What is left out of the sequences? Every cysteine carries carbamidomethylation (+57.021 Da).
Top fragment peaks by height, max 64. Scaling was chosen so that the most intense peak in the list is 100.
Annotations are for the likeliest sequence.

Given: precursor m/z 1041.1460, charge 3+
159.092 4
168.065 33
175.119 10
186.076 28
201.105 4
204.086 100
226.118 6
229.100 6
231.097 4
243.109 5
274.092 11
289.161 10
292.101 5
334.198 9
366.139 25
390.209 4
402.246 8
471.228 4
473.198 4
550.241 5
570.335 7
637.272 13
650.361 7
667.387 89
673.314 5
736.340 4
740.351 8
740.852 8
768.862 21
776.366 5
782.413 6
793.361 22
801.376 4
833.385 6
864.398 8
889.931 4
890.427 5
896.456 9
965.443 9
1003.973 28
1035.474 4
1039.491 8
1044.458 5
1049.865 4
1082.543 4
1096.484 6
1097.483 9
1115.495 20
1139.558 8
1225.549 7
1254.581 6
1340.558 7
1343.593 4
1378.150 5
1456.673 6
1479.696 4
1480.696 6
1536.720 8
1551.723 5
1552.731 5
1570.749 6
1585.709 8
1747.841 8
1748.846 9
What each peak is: y1 +R = 175.119, y2 +N = 289.161, y3 +L = 402.246, y5 +PA = 570.335, y6 +P = 667.387, y6++ = 334.198, y7 +D = 782.413, y8 +N = 896.456, y9 +W = 1082.543, y10 +G = 1139.558, y11 +N[+0.9840] = 1254.581, y13 +PQ = 1479.696, y13++ = 740.351, y14 +G = 1536.720, y14++ = 768.862, y15++ +E = 833.385, y16++ +L = 889.931, y18++ +PM = 1003.973, y19++ +A = 1039.491, b2 +TE = 231.097, b4 +NQ = 473.198, b6 +SI = 673.314, b7 +Q = 801.376, b9 +DQ = 1044.458, b10 +A = 1115.495, b12 +PM = 1343.593, b13 +L = 1456.673, b14 +E = 1585.709, y6-NH3 = 650.361, b10-H2O = 1097.483, precursor-NH3+++ = 1035.474, internal PM-CO = 201.105, internal PQ = 226.118, internal PM = 229.100, internal NQ = 243.109, internal PMLE = 471.228, Imm-W = 159.092, y13++ 13C = 740.852, y16++ 13C = 890.427, y13 13C = 1480.696
Leading candidate: TENQSIQDQAPMLEGPQN[+0.9840]GWNDPPALNR (99%)
Chemical formula: C131H201N39O48S | Calculated monoisotopic mass: 3120.4207 Da | Mass error: -1.4 ppm | Bond coverage: 20 of 27 | Precursor neutral mass: 3120.416 Da

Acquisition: The peptides come from proteins digested with trypsin. Fragmentation mode: HCD.